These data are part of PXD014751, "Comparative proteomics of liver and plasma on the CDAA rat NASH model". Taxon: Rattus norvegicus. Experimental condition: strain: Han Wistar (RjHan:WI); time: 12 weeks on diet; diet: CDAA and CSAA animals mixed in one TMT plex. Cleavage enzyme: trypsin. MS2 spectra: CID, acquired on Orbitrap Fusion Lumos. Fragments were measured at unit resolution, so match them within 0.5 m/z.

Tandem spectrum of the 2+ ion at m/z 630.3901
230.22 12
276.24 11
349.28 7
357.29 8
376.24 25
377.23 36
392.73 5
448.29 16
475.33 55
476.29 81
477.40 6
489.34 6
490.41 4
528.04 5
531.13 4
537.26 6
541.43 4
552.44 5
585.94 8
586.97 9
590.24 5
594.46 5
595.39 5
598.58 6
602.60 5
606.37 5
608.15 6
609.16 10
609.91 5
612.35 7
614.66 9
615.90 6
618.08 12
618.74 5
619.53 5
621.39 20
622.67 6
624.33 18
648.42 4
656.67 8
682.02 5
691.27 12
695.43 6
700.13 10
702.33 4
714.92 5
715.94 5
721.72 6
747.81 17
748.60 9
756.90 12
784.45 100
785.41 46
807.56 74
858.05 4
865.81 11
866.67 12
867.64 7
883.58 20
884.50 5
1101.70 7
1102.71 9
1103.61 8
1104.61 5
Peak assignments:
a1	349.28
y1	376.24
b1	377.23
y5^2	392.73
a2	448.29
y2	475.33
b2	476.29
b2 13C	477.40
y3	590.24
p-18^2	621.39
y5	784.45
y6	883.58
b6	884.50
Plausible peptides:
1. [TMT6plex]-FVPPDVK[TMT6plex], 95%
Formula: C55[13C]8H100N10[15N]2O14 | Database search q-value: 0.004 | Order not shown by the fragments: none